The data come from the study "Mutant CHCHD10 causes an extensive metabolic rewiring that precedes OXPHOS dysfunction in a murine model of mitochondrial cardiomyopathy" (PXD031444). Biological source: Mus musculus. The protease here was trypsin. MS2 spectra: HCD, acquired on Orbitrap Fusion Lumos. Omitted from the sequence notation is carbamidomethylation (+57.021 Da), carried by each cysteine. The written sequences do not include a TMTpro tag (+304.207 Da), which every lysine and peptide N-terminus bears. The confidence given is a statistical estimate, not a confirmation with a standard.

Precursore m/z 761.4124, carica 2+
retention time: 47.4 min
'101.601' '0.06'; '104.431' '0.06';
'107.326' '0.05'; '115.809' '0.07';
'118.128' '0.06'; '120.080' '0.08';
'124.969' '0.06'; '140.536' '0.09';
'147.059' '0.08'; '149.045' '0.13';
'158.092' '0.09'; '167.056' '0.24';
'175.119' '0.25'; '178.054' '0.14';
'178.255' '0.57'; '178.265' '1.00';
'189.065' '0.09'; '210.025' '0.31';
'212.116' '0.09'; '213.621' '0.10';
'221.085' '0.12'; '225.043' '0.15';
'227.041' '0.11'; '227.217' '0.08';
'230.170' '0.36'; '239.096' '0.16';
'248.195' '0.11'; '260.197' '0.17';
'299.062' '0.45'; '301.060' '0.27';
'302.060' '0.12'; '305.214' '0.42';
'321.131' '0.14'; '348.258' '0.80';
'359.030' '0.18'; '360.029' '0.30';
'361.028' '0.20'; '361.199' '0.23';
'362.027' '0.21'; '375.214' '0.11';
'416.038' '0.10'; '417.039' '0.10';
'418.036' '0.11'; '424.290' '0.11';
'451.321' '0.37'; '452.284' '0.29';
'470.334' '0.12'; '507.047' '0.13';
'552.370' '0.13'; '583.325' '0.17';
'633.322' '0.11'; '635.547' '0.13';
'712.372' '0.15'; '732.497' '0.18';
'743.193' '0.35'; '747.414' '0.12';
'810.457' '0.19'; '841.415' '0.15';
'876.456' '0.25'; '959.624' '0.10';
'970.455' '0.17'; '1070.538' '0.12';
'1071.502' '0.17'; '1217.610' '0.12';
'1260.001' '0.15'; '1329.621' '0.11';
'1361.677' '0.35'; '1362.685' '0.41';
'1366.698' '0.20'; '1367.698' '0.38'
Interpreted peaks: Imm-F 120.080; intact tag 305.214; a1 424.290; y1 451.321; b1 452.284; y2 552.370; b2 583.325; b3 712.372; y4 810.457; b4 841.415; b5 970.455; y6 1070.538; b6 1071.502
Rank 1: FMEEETK (99%)
Chemical formula: C55[13C]14H110N10[15N]4O21S
Calculated monoisotopic mass: 1520.8042 Da
Cleavages seen: 6 of 6
Protein match: Filamin-A-interacting protein 1 (Filip1, Q9CS72)
Protein positions: 755-761
Order taken from the database: none